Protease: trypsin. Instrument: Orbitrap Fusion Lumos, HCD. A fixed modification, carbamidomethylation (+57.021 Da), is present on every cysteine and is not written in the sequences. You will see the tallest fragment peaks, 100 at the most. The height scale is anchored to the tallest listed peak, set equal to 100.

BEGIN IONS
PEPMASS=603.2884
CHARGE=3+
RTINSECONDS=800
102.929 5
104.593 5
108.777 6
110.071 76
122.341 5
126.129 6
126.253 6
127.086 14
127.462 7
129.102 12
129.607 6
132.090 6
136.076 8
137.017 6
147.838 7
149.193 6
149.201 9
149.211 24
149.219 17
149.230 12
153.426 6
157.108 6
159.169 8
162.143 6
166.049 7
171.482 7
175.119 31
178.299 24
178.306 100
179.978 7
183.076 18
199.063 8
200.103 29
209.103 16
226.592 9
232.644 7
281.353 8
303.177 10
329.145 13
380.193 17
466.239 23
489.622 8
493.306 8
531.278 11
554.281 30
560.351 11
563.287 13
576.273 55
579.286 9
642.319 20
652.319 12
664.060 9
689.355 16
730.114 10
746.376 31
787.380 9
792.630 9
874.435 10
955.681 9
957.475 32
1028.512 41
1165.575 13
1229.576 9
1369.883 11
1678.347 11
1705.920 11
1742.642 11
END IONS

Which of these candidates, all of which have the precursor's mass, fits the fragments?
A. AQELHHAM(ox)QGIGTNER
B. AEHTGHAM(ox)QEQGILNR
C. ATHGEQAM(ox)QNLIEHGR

The answer is A, AQELHHAM(ox)QGIGTNER. b and y ions that find a matching peak: 10 for A, 1 for B and 1 for C.

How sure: 0.99
Ions assigned:
- y1+ +R, 175.119
- y5+, 576.273
- y6+ +I, 689.355
- y7+ +G, 746.376
- y8+ +Q, 874.435
- y11+ +HAM(ox), 1229.576
- b2+ +AQ, 200.103
- b3+ +E, 329.145
- b5+ +LH, 579.286
- b7+ +HA, 787.380
- y1-H2O+, 157.108
- y9-CH4SO+, 957.475
- y10-CH4SO+, 1028.512
- y11-CH4SO+, 1165.575
- b2-NH3+, 183.076
- internal ELH, 380.193
- imm. H, 110.071